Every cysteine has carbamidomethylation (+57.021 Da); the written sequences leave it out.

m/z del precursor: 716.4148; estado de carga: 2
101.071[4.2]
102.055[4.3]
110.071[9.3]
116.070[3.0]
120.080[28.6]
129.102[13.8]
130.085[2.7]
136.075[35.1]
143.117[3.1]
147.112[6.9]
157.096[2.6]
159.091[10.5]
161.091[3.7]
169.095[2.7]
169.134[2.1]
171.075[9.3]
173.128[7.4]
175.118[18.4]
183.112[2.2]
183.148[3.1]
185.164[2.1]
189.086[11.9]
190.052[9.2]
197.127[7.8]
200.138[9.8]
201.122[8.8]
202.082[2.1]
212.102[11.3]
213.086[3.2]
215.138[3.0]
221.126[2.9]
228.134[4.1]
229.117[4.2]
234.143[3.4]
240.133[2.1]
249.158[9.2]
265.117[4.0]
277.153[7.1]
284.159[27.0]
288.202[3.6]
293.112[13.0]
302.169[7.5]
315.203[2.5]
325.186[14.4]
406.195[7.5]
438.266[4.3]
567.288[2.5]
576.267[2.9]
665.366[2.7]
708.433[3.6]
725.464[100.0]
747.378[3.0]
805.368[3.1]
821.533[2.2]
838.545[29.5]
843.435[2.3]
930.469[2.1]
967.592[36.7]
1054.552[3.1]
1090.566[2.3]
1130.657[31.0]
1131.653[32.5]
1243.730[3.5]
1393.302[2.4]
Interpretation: TSLYEIPNLILR (confidence 99%)
Modifications: none
Molecular formula: C66H110N16O19
Theoretical neutral mass: 1430.8133 Da
Error: +1.2 ppm
Intensity explained: 75%
Cleavages seen: 7 of 11
Protein: TGM1 (MEDL_25319, A0A8S3RWN7)
Position in protein: 29-40
Organism: Mytilus edulis
Neutral mass: 1430.815 Da
Residues whose order the peaks leave open: T1-S2, P7-I10
Annotation:
101.071[4.2] = ?
102.055[4.3] = imm E
110.071[9.3] = ?
116.070[3.0] = ?
120.080[28.6] = ?
129.102[13.8] = ?
130.085[2.7] = ?
136.075[35.1] = imm Y
143.117[3.1] = ?
147.112[6.9] = ?
157.096[2.6] = ?
159.091[10.5] = ?
161.091[3.7] = a2
169.095[2.7] = ?
169.134[2.1] = ?
171.075[9.3] = b2-H2O
173.128[7.4] = int(SL-CO)
175.118[18.4] = y1
183.112[2.2] = int(SL-H2O)
183.148[3.1] = ?
185.164[2.1] = ?
189.086[11.9] = b2
190.052[9.2] = ?
197.127[7.8] = ?
200.138[9.8] = int(NL-CO)
201.122[8.8] = int(SL)
202.082[2.1] = ?
212.102[11.3] = int(PN)
213.086[3.2] = ?
215.138[3.0] = ?
221.126[2.9] = ?
228.134[4.1] = int(NL)
229.117[4.2] = ?
234.143[3.4] = ?
240.133[2.1] = ?
249.158[9.2] = int(LY-CO)
265.117[4.0] = int(YE-CO)
277.153[7.1] = int(LY)
284.159[27.0] = b3-H2O
288.202[3.6] = y2
293.112[13.0] = int(YE)
302.169[7.5] = b3
315.203[2.5] = ?
325.186[14.4] = int(IPN)
406.195[7.5] = int(LYE)
438.266[4.3] = int(IPNL)
567.288[2.5] = ?
576.267[2.9] = b5-H2O
665.366[2.7] = ?
708.433[3.6] = y6-NH3
725.464[100.0] = y6
747.378[3.0] = ?
805.368[3.1] = ?
821.533[2.2] = y7-NH3
838.545[29.5] = y7
843.435[2.3] = ?
930.469[2.1] = ?
967.592[36.7] = y8
1054.552[3.1] = ?
1090.566[2.3] = ?
1130.657[31.0] = y9
1131.653[32.5] = y9 iso1
1243.730[3.5] = y10
1393.302[2.4] = ?

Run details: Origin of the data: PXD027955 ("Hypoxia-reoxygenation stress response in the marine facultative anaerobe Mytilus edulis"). Biological source: Mytilus edulis. The sample: material: digestive gland mitochondria; extract: phosphoprotein enrichment; treatment: hypoxia-reoxygenation (10 min anoxia, 15 min reoxygenation). The digest was prepared with trypsin. The mass spectrometer used for acquisition was Q Exactive.